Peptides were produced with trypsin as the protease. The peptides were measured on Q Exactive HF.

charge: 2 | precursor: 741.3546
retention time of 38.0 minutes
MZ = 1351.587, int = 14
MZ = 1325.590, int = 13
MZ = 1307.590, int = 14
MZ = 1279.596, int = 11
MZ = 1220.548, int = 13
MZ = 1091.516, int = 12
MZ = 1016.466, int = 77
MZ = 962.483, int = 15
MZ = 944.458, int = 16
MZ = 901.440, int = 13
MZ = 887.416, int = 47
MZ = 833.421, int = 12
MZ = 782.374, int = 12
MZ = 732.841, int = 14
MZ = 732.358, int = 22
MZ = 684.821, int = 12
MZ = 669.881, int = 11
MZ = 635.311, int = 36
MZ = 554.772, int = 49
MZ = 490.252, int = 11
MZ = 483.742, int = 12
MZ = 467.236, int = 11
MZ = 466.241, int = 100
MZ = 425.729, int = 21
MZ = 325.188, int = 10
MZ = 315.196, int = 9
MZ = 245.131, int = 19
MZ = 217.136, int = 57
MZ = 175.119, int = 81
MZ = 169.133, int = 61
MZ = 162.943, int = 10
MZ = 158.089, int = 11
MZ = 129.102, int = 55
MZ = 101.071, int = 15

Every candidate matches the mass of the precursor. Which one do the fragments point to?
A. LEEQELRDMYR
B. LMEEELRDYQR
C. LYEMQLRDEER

It is B, LMEEELRDYQR.

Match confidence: confident
Marked peaks:
- y_1, 175.119
- y_3, 466.241
- y_6^2, 425.729
- y_7^2, 490.252
- y_8^2, 554.772
- y_10^2, 684.821
- b_2, 245.131
- b_7, 901.440
- b_8, 1016.466
- b_10, 1307.590
- y_1-17, 158.089
- y_6-17, 833.421
- y_7-17, 962.483
- y_8-17, 1091.516
- y_9-17, 1220.548
- y_10-17, 1351.587
- a_2, 217.136
- a_10, 1279.596
- precursor-18^2, 732.358
- precursor-17^2, 732.841
- imm Q, 101.071